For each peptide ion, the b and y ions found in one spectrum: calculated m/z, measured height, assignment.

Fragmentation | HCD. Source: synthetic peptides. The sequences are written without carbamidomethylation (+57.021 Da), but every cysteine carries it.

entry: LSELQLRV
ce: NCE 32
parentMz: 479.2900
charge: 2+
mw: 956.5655
masses: [118.086,201.123,274.187,314.711,330.166,387.271,443.250,515.330,628.414,757.457,844.489]
heights: [0.03,0.18,0.10,0.01,0.09,0.18,0.01,0.38,0.53,0.67,1.00]
assignment: ["y1","b2","y2","y5^2","b3","y3","b4","y4","y5","y6","y7"]

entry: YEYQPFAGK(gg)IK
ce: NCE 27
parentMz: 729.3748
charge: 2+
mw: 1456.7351
masses: [147.113,260.197,293.113,437.761,456.177,559.356,583.322,584.235,630.393,777.462,874.515,1002.573,1165.636]
heights: [0.02,0.01,0.34,0.07,0.12,0.06,0.03,0.07,0.05,0.04,1.00,0.06,0.11]
assignment: ["y1","y2","b2","y7^2","b3","y4","y9^2","b4","y5","y6","y7","y8","y9"]

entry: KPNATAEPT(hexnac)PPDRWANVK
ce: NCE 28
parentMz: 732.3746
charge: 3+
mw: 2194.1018
masses: [147.113,226.155,246.181,340.198,360.224,387.224,405.211,411.235,512.283,541.791,583.320,712.362,742.381,773.442,975.471,985.521,1025.005,1034.011,1082.574]
heights: [0.29,0.22,0.10,0.04,0.10,0.13,0.03,0.14,0.14,0.62,0.17,1.00,0.12,0.17,0.18,0.13,0.08,0.11,0.47]
assignment: ["y1","b2","y2","b3","y3","y6^2","b8^2","b4","b5","y9^2","b6","b7","y11^2","y6","b16^2","y8","b17^2","y17^2","y9"]

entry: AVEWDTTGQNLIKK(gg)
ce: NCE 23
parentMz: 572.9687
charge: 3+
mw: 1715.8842
masses: [171.113,261.156,300.155,308.213,365.235,389.251,429.264,457.775,486.235,502.335,508.298,558.822,601.262,615.419,616.336,702.309,709.375,729.462,773.897,803.357,823.431,857.520,860.378,914.542,988.437,1015.589,1102.480,1116.637,1231.664]
heights: [0.74,0.17,0.30,0.03,0.05,0.28,0.05,0.13,0.07,0.39,0.17,0.23,0.07,0.12,0.40,0.04,0.74,0.18,1.00,0.03,0.03,0.02,0.01,0.07,0.02,0.04,0.04,0.02,0.02]
assignment: ["b2","y1","b3","y4^2","y5^2","y2","y6^2","y7^2","b4","y3","y8^2","y9^2","b5","y4","y10^2","b6","y11^2","y5","y12^2","b7","y13^2","y6","b8","y7","b9","y8","b10","y9","y10"]

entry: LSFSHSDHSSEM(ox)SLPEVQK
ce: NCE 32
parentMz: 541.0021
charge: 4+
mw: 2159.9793
masses: [147.113,201.123,275.171,300.671,374.240,454.519,483.530,499.720,543.236,600.335,607.757,681.275,724.791,800.451,911.401]
heights: [0.04,0.06,0.06,0.20,0.12,0.05,0.01,0.01,0.02,1.00,0.23,0.29,0.23,0.01,0.02]
assignment: ["y1","b2","y2","y5^2","y3","b12^3","b13^3","b9^2","b10^2","y5","b11^2","b12^2","b13^2","y7","b8"]

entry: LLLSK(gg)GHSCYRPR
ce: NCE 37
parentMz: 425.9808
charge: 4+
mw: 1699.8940
masses: [175.119,227.175,272.172,325.824,376.187,419.703,425.544,428.273,454.555,488.233,492.249,516.743,637.812,681.328,737.870,751.367,838.399,1032.479]
heights: [0.12,0.16,0.20,0.02,0.02,0.14,0.02,0.02,0.03,0.28,0.02,1.00,0.27,0.81,0.13,0.03,0.09,0.04]
assignment: ["y1","b2","y2","y7^3","y5^2","y6^2","y9^3","y3","y10^3","y7^2","y11^3","y8^2","y9^2","y10^2","y11^2","y5","y6","y8"]

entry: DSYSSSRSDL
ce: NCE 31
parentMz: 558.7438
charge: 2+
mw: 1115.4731
masses: [132.102,203.066,247.129,366.130,392.167,453.162,457.714,490.262,501.230,577.294,664.326,751.358,783.327,870.359,914.421,985.386]
heights: [0.06,0.18,0.03,0.06,0.01,0.04,0.09,0.04,0.02,0.15,0.50,1.00,0.04,0.01,0.24,0.05]
assignment: ["y1","b2","y2","b3","b7^2","b4","y8^2","y4","y9^2","y5","y6","y7","b7","b8","y8","b9"]

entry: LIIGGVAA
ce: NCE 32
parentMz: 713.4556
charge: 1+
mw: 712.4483
masses: [161.092,227.175,260.160,317.182,340.259,374.203,397.281,454.302,487.287,553.371,600.372,624.408]
heights: [0.23,1.00,0.06,0.03,0.12,0.09,0.10,0.30,0.24,0.19,0.02,0.07]
assignment: ["y2","b2","y3","y4","b3","y5","b4","b5","y6","b6","y7","b7"]

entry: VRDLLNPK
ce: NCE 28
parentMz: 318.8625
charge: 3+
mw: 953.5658
masses: [122.586,147.113,186.106,242.648,244.166,256.177,358.208,371.204,428.256,471.293,484.288,597.372,711.415]
heights: [0.02,0.32,0.10,0.01,0.78,0.07,0.28,1.00,0.06,0.14,0.86,0.18,0.02]
assignment: ["y2^2","y1","b3^2","b4^2","y2","b2","y3","b3","y7^2","y4","b4","b5","b6"]